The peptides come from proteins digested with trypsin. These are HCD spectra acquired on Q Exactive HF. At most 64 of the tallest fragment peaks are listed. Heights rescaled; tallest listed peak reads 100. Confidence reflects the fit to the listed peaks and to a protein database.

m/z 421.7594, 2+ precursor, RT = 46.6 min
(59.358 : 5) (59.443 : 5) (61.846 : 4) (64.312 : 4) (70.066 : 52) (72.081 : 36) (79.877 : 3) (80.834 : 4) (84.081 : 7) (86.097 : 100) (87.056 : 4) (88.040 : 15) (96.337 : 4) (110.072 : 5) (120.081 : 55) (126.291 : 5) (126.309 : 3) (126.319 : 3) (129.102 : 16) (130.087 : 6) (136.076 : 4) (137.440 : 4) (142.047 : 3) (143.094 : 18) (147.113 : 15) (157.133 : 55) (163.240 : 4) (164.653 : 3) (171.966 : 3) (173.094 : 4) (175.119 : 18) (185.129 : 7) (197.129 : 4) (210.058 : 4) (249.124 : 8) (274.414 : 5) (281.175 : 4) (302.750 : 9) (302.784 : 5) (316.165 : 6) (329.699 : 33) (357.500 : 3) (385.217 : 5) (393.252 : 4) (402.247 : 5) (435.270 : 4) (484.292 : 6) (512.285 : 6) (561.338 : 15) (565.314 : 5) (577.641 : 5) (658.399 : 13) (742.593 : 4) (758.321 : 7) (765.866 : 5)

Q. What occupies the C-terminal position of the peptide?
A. Lysine (K)

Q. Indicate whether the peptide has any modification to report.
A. No, none to report.

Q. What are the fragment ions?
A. Imm-P 70.066 | Imm-V 72.081 | Imm-K-NH3 84.081 | Imm-L/I 86.097 | Imm-F 120.081 | y1-H2O+ 129.102 | y1-NH3+ 130.087 | y1+ 147.113 | a2+ 157.133 | b2+ 185.129 | y5++ 281.175 | int. PAF 316.165 | y6++ 329.699 | y3+ 393.252 | int. PPAFV 512.285 | y5+ 561.338 | y6+ 658.399

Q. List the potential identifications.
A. {"ALPPAFVK": "high"}